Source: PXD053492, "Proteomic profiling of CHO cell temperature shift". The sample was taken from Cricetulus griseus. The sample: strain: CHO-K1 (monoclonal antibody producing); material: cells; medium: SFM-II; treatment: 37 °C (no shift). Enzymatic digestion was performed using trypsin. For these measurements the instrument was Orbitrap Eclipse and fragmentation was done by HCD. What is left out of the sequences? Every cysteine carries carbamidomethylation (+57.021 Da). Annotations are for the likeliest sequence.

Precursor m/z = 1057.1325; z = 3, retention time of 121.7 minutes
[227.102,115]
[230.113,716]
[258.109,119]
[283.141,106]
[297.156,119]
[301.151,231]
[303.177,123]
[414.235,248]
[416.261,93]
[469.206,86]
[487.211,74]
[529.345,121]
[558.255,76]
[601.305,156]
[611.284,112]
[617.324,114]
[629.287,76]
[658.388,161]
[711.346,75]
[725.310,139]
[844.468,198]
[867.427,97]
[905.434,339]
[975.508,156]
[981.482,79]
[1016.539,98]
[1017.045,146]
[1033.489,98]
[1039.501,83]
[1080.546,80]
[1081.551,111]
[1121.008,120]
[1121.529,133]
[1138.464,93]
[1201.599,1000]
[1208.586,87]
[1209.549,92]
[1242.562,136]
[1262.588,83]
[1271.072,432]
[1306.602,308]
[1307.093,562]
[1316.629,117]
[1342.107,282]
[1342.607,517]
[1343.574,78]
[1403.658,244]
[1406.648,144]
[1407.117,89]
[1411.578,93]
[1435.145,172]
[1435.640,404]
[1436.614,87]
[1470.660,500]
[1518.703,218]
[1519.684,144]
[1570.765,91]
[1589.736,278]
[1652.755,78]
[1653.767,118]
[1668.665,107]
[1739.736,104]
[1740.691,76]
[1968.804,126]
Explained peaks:
227.10	int. PE
230.11	b2
258.11	int. AGE
283.14	b3-H2O
301.15	b3
303.18	y2
416.26	y3
469.21	b5-H2O
487.21	b5
529.35	y4
558.26	b6
601.31	y9++
611.28	b7-H2O
629.29	b7
658.39	y5
844.47	y6
975.51	y7
1121.01	y19++
1201.60	y9
1242.56	y21++
1271.07	y22++
1306.60	y23++
1307.09	y23++ isotope
1316.63	y10
1342.11	y24++
1342.61	y24++ isotope
1403.66	y11
1435.15	y26++
1435.64	y26++ isotope
1470.66	y27++
1518.70	y12
1589.74	y13
1968.80	b20
Candidate peptides:
1) TQAGEAAGGWTGQETLADSDPEMWELLQR + a sodium ion in place of a proton (+21.982 Da) (site open) (90%)